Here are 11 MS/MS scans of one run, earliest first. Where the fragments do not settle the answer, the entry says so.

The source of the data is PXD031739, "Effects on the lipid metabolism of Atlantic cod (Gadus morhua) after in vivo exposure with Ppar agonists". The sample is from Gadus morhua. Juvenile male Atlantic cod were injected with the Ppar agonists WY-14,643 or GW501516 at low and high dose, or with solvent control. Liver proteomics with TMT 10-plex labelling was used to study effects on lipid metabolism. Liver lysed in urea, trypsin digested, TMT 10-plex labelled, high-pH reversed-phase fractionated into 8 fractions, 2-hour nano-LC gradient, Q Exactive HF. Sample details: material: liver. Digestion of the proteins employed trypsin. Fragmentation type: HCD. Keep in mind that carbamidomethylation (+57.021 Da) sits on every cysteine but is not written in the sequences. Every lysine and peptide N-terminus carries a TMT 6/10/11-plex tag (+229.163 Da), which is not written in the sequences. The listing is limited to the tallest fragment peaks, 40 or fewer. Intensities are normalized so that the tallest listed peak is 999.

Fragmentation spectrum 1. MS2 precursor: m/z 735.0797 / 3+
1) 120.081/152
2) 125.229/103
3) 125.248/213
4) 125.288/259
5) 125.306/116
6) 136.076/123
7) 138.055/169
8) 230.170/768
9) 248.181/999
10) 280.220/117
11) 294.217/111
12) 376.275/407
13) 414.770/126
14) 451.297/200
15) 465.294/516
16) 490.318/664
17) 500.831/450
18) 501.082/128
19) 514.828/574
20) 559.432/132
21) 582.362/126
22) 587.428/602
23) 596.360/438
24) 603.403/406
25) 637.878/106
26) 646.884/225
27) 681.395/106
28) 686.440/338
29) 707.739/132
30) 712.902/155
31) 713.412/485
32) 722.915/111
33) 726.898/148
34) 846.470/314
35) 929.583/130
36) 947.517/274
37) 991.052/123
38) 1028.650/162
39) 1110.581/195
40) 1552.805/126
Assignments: 136.076 -> imm Y, 230.170 -> tag ion, 294.217 -> b1^2, 376.275 -> y1, 414.770 -> b4^2, 465.294 -> b5^2, 490.318 -> y2, 514.828 -> b6^2, 559.432 -> a1, 587.428 -> b1, 596.360 -> b7^2, 603.403 -> y3, 637.878 -> b8-H2O^2, 646.884 -> b8^2, 686.440 -> y4-CH4SO, 713.412 -> parent-CH4SO^3, 726.898 -> b9^2, 846.470 -> y5-CH4SO, 929.583 -> b5, 947.517 -> y6-CH4SO, 1028.650 -> b6, 1110.581 -> y7-CH4SO
Rank 1: KPGSTVYTCM(ox)LNK selected as M+1
Confidence: 99%
Competing matches: none
Residues the ladder does not order: P2-S4

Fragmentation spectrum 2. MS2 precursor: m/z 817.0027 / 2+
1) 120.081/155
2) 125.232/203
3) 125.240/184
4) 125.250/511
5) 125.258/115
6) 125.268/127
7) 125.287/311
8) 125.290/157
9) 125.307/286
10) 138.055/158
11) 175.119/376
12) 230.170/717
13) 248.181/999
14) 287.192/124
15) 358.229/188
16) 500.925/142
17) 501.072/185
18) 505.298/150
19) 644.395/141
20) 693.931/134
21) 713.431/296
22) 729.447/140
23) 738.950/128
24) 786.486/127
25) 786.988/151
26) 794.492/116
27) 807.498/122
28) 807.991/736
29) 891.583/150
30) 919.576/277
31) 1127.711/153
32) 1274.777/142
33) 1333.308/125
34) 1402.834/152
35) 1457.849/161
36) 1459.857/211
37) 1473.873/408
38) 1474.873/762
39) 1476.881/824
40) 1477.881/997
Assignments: 120.081 -> imm F, 175.119 -> y1, 230.170 -> tag ion, 287.192 -> b1, 358.229 -> b2, 505.298 -> b3, 644.395 -> b9^2, 693.931 -> b10^2, 713.431 -> y7, 729.447 -> b11^2, 807.498 -> parent-H2O^2, 807.991 -> parent-NH3^2, 891.583 -> a5, 919.576 -> b5, 1127.711 -> y9, 1274.777 -> y10
Rank 1: GAFGKPLGTVAR selected as M+1
Confidence: 99%
Competing matches: none
Residues the ladder does not order: G4-K5, P6-T9

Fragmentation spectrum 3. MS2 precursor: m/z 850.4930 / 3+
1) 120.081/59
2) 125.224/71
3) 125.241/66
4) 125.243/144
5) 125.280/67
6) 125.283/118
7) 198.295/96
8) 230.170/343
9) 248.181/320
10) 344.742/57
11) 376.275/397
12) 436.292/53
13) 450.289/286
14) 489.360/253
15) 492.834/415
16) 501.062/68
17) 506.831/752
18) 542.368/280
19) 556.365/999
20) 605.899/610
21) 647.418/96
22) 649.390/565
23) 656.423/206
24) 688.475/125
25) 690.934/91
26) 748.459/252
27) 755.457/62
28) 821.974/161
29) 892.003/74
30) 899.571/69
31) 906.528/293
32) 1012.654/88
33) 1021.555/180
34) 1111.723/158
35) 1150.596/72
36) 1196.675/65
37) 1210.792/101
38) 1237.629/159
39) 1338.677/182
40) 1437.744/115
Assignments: 230.170 -> tag ion, 344.742 -> b2^2, 376.275 -> y1, 450.289 -> b4^2, 489.360 -> y2, 506.831 -> b5^2, 556.365 -> b6^2, 605.899 -> b7^2, 647.418 -> b8-H2O^2, 649.390 -> y3, 656.423 -> b8^2, 688.475 -> b2, 690.934 -> b9-H2O^2, 748.459 -> y4, 755.457 -> b10-H2O^2, 821.974 -> b11^2, 892.003 -> b13-H2O^2, 899.571 -> b4, 906.528 -> y6, 1012.654 -> b5, 1021.555 -> y7, 1111.723 -> b6, 1150.596 -> y8, 1210.792 -> b7, 1237.629 -> y9, 1338.677 -> y10, 1437.744 -> y11
Rank 1: TKPNLVVTSEDGTVCLK selected as M+1
Confidence: 99%
Competing matches: none
Residues the ladder does not order: T1-K2, P3-N4, G12-T13

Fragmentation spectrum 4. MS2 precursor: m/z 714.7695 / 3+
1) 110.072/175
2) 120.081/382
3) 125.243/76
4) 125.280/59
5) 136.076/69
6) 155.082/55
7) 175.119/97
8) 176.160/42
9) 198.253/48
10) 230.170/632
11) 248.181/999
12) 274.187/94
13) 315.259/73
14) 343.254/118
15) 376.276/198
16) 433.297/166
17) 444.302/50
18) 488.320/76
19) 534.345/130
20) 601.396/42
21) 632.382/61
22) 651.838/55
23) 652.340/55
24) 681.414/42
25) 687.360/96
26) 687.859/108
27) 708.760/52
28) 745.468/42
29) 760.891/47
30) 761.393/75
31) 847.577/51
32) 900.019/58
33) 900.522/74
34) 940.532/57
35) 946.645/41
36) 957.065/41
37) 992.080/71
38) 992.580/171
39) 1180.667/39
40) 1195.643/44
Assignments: 120.081 -> imm F, 230.170 -> tag ion, 315.259 -> a1, 343.254 -> b1, 376.276 -> y1, 444.302 -> b2, 632.382 -> b4, 708.760 -> parent-NH3^3, 745.468 -> b5, 847.577 -> y3, 900.019 -> y12^2, 900.522 -> y12^2 iso1, 946.645 -> y4, 1195.643 -> b9
Rank 1: LTSTLSSFEVNKK selected as M+1
Confidence: 90%
Competing matches: none
Residues the ladder does not order: S3-T4, S6-E9, N11-K12

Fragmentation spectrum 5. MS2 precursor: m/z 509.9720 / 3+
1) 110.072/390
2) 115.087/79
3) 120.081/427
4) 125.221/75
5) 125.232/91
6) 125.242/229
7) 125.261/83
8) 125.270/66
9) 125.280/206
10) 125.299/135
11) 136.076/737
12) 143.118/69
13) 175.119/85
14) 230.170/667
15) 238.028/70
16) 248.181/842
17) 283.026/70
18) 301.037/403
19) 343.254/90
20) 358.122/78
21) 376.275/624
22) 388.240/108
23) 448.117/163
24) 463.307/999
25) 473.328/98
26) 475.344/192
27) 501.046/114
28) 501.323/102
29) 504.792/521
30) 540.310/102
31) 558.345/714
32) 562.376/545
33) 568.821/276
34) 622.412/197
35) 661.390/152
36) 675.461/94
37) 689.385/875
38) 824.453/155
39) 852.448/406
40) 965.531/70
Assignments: 136.076 -> imm Y, 230.170 -> tag ion, 376.275 -> y1, 388.240 -> b2, 463.307 -> y2, 473.328 -> a3, 501.323 -> b3, 504.792 -> y7-H2O^2, 558.345 -> b4, 562.376 -> y3, 661.390 -> a5, 675.461 -> y4, 689.385 -> b5, 824.453 -> a6, 852.448 -> b6, 965.531 -> b7
Rank 1: ASIGMYLVSK selected as M+1
Confidence: 99%
Competing matches: none
Residues the ladder does not order: A1-S2

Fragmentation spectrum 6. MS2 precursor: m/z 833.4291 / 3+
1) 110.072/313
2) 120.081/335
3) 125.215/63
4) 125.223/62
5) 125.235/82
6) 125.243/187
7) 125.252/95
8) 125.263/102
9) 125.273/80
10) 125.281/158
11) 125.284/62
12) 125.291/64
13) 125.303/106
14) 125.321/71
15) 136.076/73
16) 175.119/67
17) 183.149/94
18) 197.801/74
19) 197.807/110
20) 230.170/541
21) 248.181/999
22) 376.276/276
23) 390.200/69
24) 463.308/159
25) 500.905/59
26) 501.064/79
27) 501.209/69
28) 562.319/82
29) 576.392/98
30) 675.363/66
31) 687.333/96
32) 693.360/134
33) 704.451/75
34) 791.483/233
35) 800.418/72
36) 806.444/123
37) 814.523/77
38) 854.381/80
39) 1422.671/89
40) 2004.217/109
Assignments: 110.072 -> imm H, 120.081 -> imm F, 230.170 -> tag ion, 376.276 -> y1, 463.308 -> y2, 562.319 -> b3, 576.392 -> y3, 693.360 -> b4, 704.451 -> y4, 791.483 -> y5, 806.444 -> b5, 1422.671 -> b11
Rank 1: FGQMLGQNMADFHSQISK selected as M+1
Confidence: 98%
Competing matches: none
Residues the ladder does not order: F1-Q3, G6-D11, F12-H13

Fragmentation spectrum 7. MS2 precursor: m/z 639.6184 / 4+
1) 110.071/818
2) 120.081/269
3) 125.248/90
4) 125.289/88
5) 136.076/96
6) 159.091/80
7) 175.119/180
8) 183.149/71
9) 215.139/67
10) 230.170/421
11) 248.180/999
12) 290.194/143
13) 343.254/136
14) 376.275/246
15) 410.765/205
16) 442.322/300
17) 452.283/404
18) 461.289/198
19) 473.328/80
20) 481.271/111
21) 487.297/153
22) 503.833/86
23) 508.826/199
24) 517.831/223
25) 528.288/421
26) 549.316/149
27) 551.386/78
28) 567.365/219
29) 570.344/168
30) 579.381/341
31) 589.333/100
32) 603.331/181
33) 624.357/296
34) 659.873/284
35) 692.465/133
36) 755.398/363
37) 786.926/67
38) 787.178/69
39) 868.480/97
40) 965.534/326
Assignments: 110.071 -> imm H, 175.119 -> y1, 215.139 -> internal TL, 230.170 -> tag ion, 290.194 -> b3^2, 343.254 -> b1, 410.765 -> b5^2, 442.322 -> b2, 452.283 -> b6-H2O^2, 461.289 -> b6^2, 487.297 -> y4, 508.826 -> b7-H2O^2, 517.831 -> b7^2, 551.386 -> a3, 567.365 -> b8^2, 579.381 -> b3, 624.357 -> y5, 692.465 -> b4, 755.398 -> y6, 868.480 -> y7, 965.534 -> y8
Rank 1: LVHLQTLVLNN(deam)NPLMHAQLR selected as M+1
Confidence: 35%
Competing matches: LVHLQTLVLN(deam)NNPLMHAQLR selected as M+1 - 35%; LVHLQTLVLNNN(deam)PLMHAQLR selected as M+1 - 15%

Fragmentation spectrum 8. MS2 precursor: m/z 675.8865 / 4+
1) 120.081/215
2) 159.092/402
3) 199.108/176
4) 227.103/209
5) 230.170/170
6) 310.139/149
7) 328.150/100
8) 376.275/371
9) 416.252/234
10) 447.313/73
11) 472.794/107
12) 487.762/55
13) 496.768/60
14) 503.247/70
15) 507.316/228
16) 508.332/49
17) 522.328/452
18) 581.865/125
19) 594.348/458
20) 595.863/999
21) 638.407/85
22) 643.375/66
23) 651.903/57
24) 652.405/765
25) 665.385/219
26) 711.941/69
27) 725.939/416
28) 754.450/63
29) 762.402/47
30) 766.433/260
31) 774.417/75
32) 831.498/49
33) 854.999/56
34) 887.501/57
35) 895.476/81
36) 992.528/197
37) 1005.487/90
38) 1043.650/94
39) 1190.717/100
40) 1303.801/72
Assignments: 120.081 -> imm F, 159.092 -> imm W, 199.108 -> internal PE-CO, 227.103 -> internal PE, 230.170 -> tag ion, 310.139 -> internal PET-H2O, 328.150 -> internal PET, 376.275 -> y1, 416.252 -> b3^2, 472.794 -> b4^2, 487.762 -> y7-H2O^2, 496.768 -> y7^2, 507.316 -> y2, 522.328 -> b5^2, 594.348 -> y3, 595.863 -> b6^2, 652.405 -> b7^2, 665.385 -> y4, 725.939 -> b8^2, 766.433 -> y5, 831.498 -> b3, 895.476 -> y6, 992.528 -> y7, 1043.650 -> b5, 1190.717 -> b6, 1303.801 -> b7
Rank 1: KEDLVFIFWAPETASMK selected as M+1
Confidence: 99%
Competing matches: none
Residues the ladder does not order: K1-D3, W9-A10

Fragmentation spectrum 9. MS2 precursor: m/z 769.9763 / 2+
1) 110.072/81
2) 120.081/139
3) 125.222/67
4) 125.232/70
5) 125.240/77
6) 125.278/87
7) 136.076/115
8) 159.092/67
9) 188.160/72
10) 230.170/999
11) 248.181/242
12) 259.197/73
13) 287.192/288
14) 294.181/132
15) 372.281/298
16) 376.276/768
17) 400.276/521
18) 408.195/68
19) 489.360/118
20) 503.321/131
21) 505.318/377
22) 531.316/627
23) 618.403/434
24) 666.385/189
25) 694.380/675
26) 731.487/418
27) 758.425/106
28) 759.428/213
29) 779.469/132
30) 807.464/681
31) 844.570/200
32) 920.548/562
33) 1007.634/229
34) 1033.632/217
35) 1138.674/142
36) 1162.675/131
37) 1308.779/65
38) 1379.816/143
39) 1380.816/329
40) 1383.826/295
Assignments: 136.076 -> imm Y, 230.170 -> tag ion, 259.197 -> a1, 287.192 -> b1, 372.281 -> a2, 376.276 -> y1, 400.276 -> b2, 408.195 -> internal LMY, 503.321 -> a3, 505.318 -> y2, 531.316 -> b3, 618.403 -> y3, 666.385 -> a4, 694.380 -> b4, 731.487 -> y4, 779.469 -> a5, 807.464 -> b5, 844.570 -> y5, 920.548 -> b6, 1007.634 -> y6, 1033.632 -> b7, 1138.674 -> y7, 1162.675 -> b8
Rank 1: GLMYLLLEK selected as M+1
Confidence: 99%
Competing matches: none
Residues the ladder does not order: none

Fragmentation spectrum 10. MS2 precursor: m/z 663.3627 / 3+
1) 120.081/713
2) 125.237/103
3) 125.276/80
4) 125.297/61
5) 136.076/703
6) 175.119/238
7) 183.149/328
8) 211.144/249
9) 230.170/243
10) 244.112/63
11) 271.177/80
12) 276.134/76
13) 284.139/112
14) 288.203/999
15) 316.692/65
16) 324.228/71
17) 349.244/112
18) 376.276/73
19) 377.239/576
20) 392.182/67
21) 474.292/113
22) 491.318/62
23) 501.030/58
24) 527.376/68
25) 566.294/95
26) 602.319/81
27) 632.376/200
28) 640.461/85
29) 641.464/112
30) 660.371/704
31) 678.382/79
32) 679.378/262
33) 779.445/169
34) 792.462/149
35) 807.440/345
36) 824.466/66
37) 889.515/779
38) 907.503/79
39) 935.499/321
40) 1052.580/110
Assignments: 120.081 -> imm F, 136.076 -> imm Y, 175.119 -> y1, 183.149 -> internal PI-CO, 211.144 -> internal PI, 230.170 -> tag ion, 271.177 -> y2-NH3, 276.134 -> internal FQ, 284.139 -> internal PW, 288.203 -> y2, 324.228 -> internal PII, 349.244 -> a1, 377.239 -> b1, 392.182 -> internal IYD, 474.292 -> b2, 566.294 -> y4, 602.319 -> internal PIIYD, 632.376 -> a3, 660.371 -> b3, 679.378 -> y5, 779.445 -> a4, 792.462 -> y6, 807.440 -> b4, 889.515 -> y7, 907.503 -> a5, 935.499 -> b5, 1052.580 -> y8
Rank 1: FPWFQYPIIYDIR selected as M+1
Confidence: 99%
Competing matches: none
Residues the ladder does not order: Y10-D11

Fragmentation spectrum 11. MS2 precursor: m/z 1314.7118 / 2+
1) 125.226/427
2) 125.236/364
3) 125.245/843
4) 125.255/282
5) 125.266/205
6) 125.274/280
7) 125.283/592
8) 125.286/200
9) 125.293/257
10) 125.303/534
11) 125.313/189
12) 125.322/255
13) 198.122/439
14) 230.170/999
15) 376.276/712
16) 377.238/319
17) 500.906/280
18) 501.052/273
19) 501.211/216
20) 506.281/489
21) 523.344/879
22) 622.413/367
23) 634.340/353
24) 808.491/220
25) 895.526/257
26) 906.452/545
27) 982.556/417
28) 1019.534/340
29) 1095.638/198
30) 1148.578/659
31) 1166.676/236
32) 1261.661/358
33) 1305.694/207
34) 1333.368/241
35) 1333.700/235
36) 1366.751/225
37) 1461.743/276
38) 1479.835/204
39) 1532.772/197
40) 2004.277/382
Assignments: 230.170 -> tag ion, 376.276 -> y1, 377.238 -> b1, 506.281 -> b2, 523.344 -> y2, 622.413 -> y3, 634.340 -> b3, 808.491 -> y4, 895.526 -> y5, 906.452 -> b6, 982.556 -> y6, 1019.534 -> b7, 1095.638 -> y7, 1148.578 -> b8, 1166.676 -> y8, 1261.661 -> b9, 1305.694 -> parent-NH3^2, 1366.751 -> y10, 1461.743 -> b11, 1479.835 -> y11, 1532.772 -> b12
Rank 1: FEQTGNLELAEALSSWVFK selected as M+1
Confidence: 99%
Competing matches: none
Residues the ladder does not order: T4-N6, A10-E11